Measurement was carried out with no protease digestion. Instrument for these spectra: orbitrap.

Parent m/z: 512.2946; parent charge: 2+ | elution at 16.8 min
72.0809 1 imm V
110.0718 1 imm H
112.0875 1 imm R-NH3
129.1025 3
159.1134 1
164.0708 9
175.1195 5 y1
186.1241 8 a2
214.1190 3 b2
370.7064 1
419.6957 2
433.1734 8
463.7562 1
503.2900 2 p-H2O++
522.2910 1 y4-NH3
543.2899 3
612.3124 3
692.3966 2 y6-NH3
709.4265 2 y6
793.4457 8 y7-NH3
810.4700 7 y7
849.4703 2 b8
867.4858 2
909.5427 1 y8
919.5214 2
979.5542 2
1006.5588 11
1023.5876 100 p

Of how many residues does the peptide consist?
Residue count: 9.

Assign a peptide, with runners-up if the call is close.
NVTGIAHRR
ID confidence: 99%